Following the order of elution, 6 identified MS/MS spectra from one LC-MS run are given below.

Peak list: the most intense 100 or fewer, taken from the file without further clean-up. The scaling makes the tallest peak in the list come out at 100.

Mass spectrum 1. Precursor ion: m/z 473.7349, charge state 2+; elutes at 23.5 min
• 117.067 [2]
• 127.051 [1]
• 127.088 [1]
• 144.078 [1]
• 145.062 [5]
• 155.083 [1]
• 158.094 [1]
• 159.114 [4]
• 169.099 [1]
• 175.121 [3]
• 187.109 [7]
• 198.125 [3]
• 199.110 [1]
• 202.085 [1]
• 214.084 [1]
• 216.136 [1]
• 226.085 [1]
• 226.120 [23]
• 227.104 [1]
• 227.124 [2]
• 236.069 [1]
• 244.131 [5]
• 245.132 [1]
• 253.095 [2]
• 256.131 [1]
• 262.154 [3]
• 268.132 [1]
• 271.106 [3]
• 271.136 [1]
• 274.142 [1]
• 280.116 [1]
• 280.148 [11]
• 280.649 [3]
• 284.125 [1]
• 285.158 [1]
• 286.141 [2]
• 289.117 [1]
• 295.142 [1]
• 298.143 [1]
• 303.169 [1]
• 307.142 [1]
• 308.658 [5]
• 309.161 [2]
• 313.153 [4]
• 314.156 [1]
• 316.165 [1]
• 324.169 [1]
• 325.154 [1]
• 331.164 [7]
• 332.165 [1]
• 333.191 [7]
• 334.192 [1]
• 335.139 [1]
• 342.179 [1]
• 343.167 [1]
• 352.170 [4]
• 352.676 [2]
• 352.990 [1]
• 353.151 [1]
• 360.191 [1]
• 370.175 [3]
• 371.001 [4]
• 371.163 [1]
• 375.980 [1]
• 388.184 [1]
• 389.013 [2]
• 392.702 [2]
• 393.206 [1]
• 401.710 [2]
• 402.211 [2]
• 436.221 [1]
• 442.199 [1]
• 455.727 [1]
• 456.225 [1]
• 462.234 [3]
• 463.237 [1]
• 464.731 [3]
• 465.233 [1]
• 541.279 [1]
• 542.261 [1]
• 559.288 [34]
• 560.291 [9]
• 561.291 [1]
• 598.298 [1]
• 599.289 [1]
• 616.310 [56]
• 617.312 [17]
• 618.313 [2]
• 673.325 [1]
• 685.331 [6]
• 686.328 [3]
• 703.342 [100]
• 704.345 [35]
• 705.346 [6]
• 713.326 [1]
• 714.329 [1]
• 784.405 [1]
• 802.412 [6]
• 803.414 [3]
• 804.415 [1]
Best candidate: GSVSGPEASR (99%)
Assignments:
- 117.067: a2
- 127.051: b2-18
- 127.088: int. GP-28
- 145.062: b2
- 155.083: int. GP
- 158.094: y1-17
- 159.114: int. SV-28
- 169.099: int. SV-18
- 175.121: y1
- 187.109: int. SV
- 199.110: int. PE-28
- 216.136: a3
- 226.120: b3-18
- 227.104: int. PE
- 227.124: b3-18+i
- 244.131: b3
- 245.132: b3+i
- 256.131: int. SVS-18
- 262.154: y2
- 274.142: int. SVS
- 280.148: y5(2+)
- 280.649: y5(2+)+i
- 284.125: int. GPE
- 298.143: int. PEA
- 303.169: a4
- 308.658: y6(2+)
- 309.161: y6(2+)+i
- 313.153: b4-18
- 314.156: b4-18+i
- 316.165: y3-17
- 331.164: b4
- 332.165: b4+i
- 333.191: y3
- 334.192: y3+i
- 343.167: y7-18(2+)
- 360.191: a5
- 370.175: b5-18
- 388.184: b5
- 392.702: y8-18(2+)
- 393.206: y8-18(2+)+i
- 401.710: y8(2+)
- 402.211: y8(2+)+i
- 436.221: y9-18(2+)
- 462.234: y4
- 463.237: y4+i
- 464.731: prec-18(2+)
- 465.233: prec-18(2+)+i
- 541.279: y5-18
- 542.261: y5-17
- 559.288: y5
- 560.291: y5+i
- 561.291: y5+2i
- 598.298: y6-18
- 599.289: y6-17
- 616.310: y6
- 617.312: y6+i
- 618.313: y6+2i
- 685.331: y7-18
- 703.342: y7
- 704.345: y7+i
- 705.346: y7+2i
- 784.405: y8-18
- 802.412: y8
- 803.414: y8+i
- 804.415: y8+2i

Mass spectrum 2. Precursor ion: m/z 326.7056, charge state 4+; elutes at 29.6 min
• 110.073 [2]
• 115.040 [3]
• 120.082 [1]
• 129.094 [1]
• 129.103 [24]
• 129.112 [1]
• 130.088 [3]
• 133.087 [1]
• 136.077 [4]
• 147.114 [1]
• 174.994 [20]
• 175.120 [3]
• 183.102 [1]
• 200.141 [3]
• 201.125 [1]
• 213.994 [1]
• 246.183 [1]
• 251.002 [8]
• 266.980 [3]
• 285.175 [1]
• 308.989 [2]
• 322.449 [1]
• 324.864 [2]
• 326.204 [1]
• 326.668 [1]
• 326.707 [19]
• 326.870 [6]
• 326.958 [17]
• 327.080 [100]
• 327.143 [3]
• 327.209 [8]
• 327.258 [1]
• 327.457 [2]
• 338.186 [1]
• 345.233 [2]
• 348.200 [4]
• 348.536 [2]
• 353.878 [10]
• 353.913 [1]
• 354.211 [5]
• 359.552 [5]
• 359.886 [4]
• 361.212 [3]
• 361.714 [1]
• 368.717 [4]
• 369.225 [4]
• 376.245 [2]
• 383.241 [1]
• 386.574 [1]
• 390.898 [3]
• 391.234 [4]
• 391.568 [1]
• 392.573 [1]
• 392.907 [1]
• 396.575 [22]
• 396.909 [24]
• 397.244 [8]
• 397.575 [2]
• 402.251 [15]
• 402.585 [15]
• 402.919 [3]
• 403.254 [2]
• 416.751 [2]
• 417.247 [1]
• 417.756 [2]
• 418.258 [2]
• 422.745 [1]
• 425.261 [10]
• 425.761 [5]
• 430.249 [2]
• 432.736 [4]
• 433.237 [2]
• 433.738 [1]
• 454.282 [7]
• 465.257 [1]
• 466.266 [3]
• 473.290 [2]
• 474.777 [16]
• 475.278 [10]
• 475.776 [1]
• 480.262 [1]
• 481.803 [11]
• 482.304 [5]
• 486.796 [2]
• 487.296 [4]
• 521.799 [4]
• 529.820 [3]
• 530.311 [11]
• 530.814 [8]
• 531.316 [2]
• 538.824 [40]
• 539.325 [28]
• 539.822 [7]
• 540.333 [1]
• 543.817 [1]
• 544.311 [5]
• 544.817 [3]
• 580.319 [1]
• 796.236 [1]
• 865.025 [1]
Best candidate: VKNLLRNYRK (99%)
Assignments:
- 129.103: y1-18
- 130.088: y1-17
- 136.077: imm(Y)
- 147.114: y1
- 322.449: prec-17(4+)
- 326.707: prec(4+)
- 326.958: prec(4+)+i
- 327.209: prec(4+)+2i
- 327.457: prec(4+)+3i
- 359.552: y8(3+)
- 359.886: y8(3+)+i
- 368.717: y5(2+)
- 386.574: b9(3+)
- 402.251: y9(3+)
- 402.585: y9(3+)+i
- 402.919: y9(3+)+2i
- 403.254: y9(3+)+3i
- 416.751: y6-17(2+)
- 425.261: y6(2+)
- 425.761: y6(2+)+i
- 473.290: y7-17(2+)
- 481.803: y7(2+)
- 482.304: y7(2+)+i
- 530.311: y8-17(2+)
- 530.814: y8-17(2+)+i
- 531.316: y8-17(2+)+2i
- 538.824: y8(2+)
- 539.325: y8(2+)+i
- 539.822: y8(2+)+2i
- 580.319: y4

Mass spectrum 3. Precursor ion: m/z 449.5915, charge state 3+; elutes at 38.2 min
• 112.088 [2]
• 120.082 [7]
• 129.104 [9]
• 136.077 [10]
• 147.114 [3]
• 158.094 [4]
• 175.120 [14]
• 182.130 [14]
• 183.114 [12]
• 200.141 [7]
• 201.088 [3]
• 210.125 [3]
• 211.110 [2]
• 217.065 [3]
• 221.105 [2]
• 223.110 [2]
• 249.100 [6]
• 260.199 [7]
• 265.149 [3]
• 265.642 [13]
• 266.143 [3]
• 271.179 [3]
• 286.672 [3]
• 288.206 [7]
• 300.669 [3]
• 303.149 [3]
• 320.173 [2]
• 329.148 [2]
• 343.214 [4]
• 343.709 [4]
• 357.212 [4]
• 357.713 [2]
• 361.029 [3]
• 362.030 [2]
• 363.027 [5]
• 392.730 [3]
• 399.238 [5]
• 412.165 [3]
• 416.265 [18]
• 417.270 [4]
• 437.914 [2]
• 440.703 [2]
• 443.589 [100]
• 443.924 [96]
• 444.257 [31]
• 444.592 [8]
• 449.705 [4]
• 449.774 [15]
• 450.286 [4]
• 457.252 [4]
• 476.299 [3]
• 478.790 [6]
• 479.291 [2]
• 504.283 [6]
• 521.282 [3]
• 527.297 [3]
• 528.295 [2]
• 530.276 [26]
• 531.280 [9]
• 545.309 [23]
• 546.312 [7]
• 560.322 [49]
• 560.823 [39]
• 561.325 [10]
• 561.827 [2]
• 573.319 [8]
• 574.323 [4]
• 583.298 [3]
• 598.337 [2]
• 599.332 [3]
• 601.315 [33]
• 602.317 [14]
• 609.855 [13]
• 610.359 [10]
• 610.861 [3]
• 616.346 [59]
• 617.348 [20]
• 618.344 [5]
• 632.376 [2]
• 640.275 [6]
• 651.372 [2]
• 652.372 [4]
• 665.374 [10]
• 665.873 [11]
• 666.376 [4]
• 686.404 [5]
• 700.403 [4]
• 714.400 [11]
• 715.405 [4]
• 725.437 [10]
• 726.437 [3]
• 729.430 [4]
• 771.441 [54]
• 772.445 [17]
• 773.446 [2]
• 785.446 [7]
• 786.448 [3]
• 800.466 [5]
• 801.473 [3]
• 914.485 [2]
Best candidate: QVYRAIAEQLR (99%)
Assignments:
- 112.088: imm(R-17)
- 136.077: imm(Y)
- 158.094: y1-17
- 175.120: y1
- 200.141: a2
- 201.088: int. AE
- 210.125: b2-18
- 211.110: b2-17
- 265.149: b4-18(2+)
- 265.642: b4-17(2+)
- 266.143: b4-17(2+)+i
- 271.179: y2-17
- 288.206: y2
- 300.669: b5-18(2+)
- 320.173: int. YR
- 329.148: int. AEQ
- 357.212: b6-18(2+)
- 357.713: b6-18(2+)+i
- 392.730: b7-18(2+)
- 399.238: y3-17
- 416.265: y3
- 417.270: y3+i
- 443.589: prec-18(3+)
- 443.924: prec-18(3+)+i
- 444.257: prec-18(3+)+2i
- 444.592: prec-18(3+)+3i
- 457.252: b8-18(2+)
- 478.790: y8(2+)
- 479.291: y8(2+)+i
- 521.282: b9-18(2+)
- 527.297: y4-18
- 528.295: y4-18+i
- 530.276: b4-17
- 531.280: b4-17+i
- 545.309: y4
- 546.312: y4+i
- 560.322: y9(2+)
- 560.823: y9(2+)+i
- 561.325: y9(2+)+2i
- 561.827: y9(2+)+3i
- 598.337: y5-18
- 601.315: b5-17
- 602.317: b5-17+i
- 609.855: y10(2+)
- 610.359: y10(2+)+i
- 610.861: y10(2+)+2i
- 616.346: y5
- 617.348: y5+i
- 618.344: b5
- 714.400: b6-17
- 715.405: b6-17+i
- 729.430: y6
- 800.466: y7
- 801.473: y7+i
- 914.485: b8-17

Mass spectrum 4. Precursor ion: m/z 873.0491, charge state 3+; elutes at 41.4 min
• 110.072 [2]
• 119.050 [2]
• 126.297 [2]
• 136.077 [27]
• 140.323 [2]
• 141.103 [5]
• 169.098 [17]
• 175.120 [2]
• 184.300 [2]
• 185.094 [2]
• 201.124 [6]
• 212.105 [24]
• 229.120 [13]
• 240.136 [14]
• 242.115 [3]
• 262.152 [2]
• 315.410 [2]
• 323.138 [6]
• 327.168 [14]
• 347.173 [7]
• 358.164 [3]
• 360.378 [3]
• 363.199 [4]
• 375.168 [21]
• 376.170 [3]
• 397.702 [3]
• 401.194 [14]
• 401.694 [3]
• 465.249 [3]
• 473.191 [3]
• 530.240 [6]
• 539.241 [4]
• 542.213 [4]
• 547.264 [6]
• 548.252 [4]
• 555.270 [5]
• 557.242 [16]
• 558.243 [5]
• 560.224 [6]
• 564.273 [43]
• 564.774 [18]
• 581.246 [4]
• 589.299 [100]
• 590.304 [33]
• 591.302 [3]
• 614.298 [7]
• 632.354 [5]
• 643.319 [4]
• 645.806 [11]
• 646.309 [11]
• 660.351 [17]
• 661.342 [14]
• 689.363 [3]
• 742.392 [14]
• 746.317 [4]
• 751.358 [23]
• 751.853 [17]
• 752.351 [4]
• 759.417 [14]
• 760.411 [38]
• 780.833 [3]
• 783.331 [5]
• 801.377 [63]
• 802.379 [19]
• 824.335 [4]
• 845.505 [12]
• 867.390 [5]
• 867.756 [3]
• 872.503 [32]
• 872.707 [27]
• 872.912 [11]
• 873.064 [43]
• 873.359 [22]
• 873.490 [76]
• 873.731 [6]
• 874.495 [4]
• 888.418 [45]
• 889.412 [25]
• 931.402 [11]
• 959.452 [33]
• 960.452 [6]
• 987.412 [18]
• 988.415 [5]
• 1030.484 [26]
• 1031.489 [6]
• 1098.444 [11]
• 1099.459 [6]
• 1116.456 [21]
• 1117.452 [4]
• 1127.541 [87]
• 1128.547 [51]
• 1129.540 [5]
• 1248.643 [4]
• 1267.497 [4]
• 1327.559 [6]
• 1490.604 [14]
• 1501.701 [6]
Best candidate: VEEDSPGSWEPNYPAASPDPETSR (99%)
Assignments:
- 136.077: imm(Y)
- 141.103: int. PA-28
- 169.098: int. PA
- 175.120: y1
- 185.094: int. SP
- 201.124: a2
- 212.105: int. PN
- 229.120: b2
- 240.136: int. PAA
- 242.115: int. SPG
- 262.152: y2
- 327.168: int. PAAS
- 358.164: b3
- 363.199: y3
- 375.168: int. PNY
- 376.170: int. PNY+i
- 401.194: y7(2+)
- 401.694: y7(2+)+i
- 473.191: b4
- 542.213: b5-18
- 555.270: y11-18(2+)
- 557.242: int. PGSWE
- 558.243: int. PGSWE+i
- 560.224: b5
- 564.273: y11(2+)
- 564.774: y11(2+)+i
- 589.299: y5
- 590.304: y5+i
- 591.302: y5+2i
- 614.298: int. PNYPAA
- 645.806: y12(2+)
- 646.309: y12(2+)+i
- 751.358: y14(2+)
- 751.853: y14(2+)+i
- 752.351: y14(2+)+2i
- 801.377: y7
- 802.379: y7+i
- 888.418: y8
- 959.452: y9
- 960.452: y9+i
- 987.412: b9
- 988.415: b9+i
- 1030.484: y10
- 1031.489: y10+i
- 1098.444: b10-18
- 1116.456: b10
- 1117.452: b10+i
- 1127.541: y11
- 1128.547: y11+i
- 1129.540: y11+2i
- 1327.559: b12
- 1490.604: b13
- 1501.701: y14

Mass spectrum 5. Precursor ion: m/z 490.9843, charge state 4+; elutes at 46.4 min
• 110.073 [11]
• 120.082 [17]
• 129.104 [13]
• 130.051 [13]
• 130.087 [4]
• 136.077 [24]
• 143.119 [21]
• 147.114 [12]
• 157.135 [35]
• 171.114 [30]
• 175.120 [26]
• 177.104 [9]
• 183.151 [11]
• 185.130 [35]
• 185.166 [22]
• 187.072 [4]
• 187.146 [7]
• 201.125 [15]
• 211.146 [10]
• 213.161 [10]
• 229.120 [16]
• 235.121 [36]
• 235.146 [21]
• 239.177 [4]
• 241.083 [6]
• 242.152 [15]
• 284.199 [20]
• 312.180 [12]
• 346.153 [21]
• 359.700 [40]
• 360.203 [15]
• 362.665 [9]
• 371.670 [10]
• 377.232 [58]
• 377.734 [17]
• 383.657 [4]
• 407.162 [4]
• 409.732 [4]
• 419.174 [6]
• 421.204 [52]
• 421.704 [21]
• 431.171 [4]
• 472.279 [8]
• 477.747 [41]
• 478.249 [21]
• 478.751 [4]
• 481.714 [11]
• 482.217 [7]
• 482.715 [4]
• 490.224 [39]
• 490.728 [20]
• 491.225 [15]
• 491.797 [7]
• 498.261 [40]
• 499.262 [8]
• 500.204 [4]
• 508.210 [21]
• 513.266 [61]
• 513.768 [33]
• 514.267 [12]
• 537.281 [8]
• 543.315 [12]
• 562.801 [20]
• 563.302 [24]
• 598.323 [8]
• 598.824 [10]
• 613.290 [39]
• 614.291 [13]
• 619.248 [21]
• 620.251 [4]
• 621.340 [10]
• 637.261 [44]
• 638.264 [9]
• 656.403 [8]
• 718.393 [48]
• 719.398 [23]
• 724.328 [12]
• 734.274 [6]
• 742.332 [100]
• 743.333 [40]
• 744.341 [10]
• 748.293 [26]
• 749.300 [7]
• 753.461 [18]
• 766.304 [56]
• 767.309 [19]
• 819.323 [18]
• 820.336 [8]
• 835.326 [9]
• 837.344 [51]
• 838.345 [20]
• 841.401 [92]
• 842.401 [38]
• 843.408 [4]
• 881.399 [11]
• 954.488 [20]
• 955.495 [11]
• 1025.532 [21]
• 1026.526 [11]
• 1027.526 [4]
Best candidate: HPESGEEAVALVEDWHR (99%)
Assignments:
- 110.073: imm(H)
- 143.119: int. AV-28
- 157.135: int. AL-28
- 171.114: int. AV
- 175.120: y1
- 185.130: int. AL
- 185.166: int. LV-28
- 187.072: int. GE
- 201.125: int. VE-28
- 213.161: int. LV
- 229.120: int. VE
- 235.121: b2
- 242.152: int. AVA
- 284.199: int. VAL
- 312.180: y2
- 346.153: b3-18
- 362.665: y5-18(2+)
- 371.670: y5(2+)
- 383.657: b7(2+)
- 419.174: b8(2+)
- 421.204: y6(2+)
- 421.704: y6(2+)+i
- 477.747: y7(2+)
- 478.249: y7(2+)+i
- 478.751: y7(2+)+2i
- 498.261: y3
- 499.262: y3+i
- 500.204: int. PESGE
- 513.266: y8(2+)
- 513.768: y8(2+)+i
- 514.267: y8(2+)+2i
- 562.801: y9(2+)
- 563.302: y9(2+)+i
- 598.323: y10(2+)
- 598.824: y10(2+)+i
- 613.290: y4
- 614.291: y4+i
- 619.248: b6-18
- 620.251: b6-18+i
- 637.261: b6
- 638.264: b6+i
- 724.328: y5-18
- 742.332: y5
- 743.333: y5+i
- 744.341: y5+2i
- 748.293: b7-18
- 749.300: b7-18+i
- 766.304: b7
- 767.309: b7+i
- 837.344: b8
- 838.345: b8+i
- 841.401: y6
- 842.401: y6+i
- 843.408: y6+2i
- 954.488: y7
- 955.495: y7+i
- 1025.532: y8

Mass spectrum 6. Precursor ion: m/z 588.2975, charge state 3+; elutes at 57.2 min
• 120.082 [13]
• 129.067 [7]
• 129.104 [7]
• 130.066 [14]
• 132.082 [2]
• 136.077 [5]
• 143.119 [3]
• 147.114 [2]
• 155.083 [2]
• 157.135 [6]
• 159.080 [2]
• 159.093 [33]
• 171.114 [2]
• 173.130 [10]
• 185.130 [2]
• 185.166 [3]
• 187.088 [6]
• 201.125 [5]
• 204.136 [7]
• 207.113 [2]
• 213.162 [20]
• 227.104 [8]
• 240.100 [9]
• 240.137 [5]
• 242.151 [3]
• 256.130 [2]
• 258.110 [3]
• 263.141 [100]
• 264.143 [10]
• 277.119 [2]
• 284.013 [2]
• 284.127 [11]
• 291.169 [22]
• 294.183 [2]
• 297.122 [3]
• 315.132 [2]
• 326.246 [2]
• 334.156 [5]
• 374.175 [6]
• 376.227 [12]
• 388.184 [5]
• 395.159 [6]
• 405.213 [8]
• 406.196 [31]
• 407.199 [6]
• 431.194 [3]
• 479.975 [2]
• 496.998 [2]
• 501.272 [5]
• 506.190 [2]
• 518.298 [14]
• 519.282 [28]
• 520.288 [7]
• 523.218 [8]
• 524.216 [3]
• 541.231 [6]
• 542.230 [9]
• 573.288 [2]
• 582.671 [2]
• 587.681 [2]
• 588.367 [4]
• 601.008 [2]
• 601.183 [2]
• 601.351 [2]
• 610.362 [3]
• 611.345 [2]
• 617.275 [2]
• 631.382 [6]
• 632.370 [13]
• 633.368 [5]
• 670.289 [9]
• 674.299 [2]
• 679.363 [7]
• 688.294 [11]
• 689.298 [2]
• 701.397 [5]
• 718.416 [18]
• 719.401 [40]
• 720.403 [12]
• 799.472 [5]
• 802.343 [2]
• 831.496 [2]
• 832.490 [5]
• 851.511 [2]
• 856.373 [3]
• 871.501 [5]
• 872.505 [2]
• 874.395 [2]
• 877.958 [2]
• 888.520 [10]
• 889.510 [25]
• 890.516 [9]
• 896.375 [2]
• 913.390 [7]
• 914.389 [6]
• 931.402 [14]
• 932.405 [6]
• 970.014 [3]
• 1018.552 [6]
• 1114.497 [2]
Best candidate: EQGPEFWGLSLIN(+0.98)SGK (98%)
Assignments:
- 120.082: imm(F)
- 129.104: y1-18
- 143.119: int. GL-28
- 147.114: y1
- 155.083: int. GP
- 159.093: imm(W)
- 171.114: int. GL
- 173.130: int. LS-28
- 201.125: int. LS
- 204.136: y2
- 227.104: int. PE
- 240.100: b2-18
- 258.110: b2
- 277.119: int. EF
- 284.127: int. GPE
- 291.169: y3
- 297.122: b3-18
- 315.132: b3
- 334.156: int. FW
- 374.175: int. PEF
- 388.184: y4-18
- 395.159: b4-17
- 406.196: y4
- 407.199: y4+i
- 431.194: int. GPEF
- 501.272: y5-18
- 519.282: y5
- 520.288: y5+i
- 523.218: b5-18
- 524.216: b5-18+i
- 541.231: b5
- 617.275: int. PEFWG
- 632.370: y6
- 633.368: y6+i
- 670.289: b6-18
- 688.294: b6
- 689.298: b6+i
- 701.397: y7-18
- 719.401: y7
- 720.403: y7+i
- 832.490: y8
- 856.373: b7-18
- 871.501: y9-18
- 872.505: y9-18+i
- 889.510: y9
- 890.516: y9+i
- 913.390: b8-18
- 914.389: b8-18+i
- 931.402: b8
- 932.405: b8+i
- 1114.497: b10-17

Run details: Organism: Homo sapiens. Digest: trypsin. Acquired with HCD fragmentation.